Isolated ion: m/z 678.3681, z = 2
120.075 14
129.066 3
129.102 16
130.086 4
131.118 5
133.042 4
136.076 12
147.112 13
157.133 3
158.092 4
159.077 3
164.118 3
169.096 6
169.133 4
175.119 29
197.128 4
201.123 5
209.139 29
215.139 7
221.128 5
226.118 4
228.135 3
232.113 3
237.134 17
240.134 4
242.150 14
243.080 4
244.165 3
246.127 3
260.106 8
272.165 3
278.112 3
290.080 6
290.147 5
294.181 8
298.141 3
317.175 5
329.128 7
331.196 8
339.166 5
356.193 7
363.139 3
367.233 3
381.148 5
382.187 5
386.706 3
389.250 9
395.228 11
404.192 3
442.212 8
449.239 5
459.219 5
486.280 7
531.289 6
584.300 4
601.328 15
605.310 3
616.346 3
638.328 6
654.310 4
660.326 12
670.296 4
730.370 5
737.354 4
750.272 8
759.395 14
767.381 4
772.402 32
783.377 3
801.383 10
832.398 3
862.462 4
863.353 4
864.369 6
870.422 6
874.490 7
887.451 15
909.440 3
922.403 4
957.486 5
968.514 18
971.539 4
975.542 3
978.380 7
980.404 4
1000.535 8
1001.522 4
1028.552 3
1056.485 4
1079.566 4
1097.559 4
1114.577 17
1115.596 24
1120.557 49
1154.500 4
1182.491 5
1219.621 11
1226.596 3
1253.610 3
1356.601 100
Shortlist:
1. IQNLQVEQIDR [99%]
Modifications: none
Molecular formula: C57H98N18O20
Calculated mass: 1354.7205 Da
Intensity explained: 17%
Bonds covered: 8 of 10
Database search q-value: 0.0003
Residues the ladder does not order: I1-Q2, Q8-I9
Ion assignments: 158.092 = y1-NH3, 175.119 = y1, 242.150 = b2, 290.147 = y2, 339.166 = b3-NH3, 356.193 = b3, 531.289 = y4, 660.326 = y5, 759.395 = y6, 870.422 = y7-NH3, 887.451 = y7, 1000.535 = y8, 1097.559 = y9-NH3, 1114.577 = y9
Apparently also in the isolation window: HVYNIEPDLTR/2 at m/z 678.85, with 237.134 = b2, 389.250 = y3, 601.328 = y5, 730.370 = y6, 1120.557 = y9, 1219.621 = y10

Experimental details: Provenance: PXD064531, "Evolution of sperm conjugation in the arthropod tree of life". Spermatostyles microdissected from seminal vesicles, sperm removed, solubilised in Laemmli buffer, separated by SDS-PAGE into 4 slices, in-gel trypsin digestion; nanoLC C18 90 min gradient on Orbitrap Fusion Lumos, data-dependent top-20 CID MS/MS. The sample: organism: Cuerna striata; material: spermatostyles (pooled from several males); extract: SDS-PAGE gel slice, in-gel tryptic digest; fraction: gel slice 3. Proteolysis was carried out with trypsin. MS instrument: Orbitrap Fusion Lumos.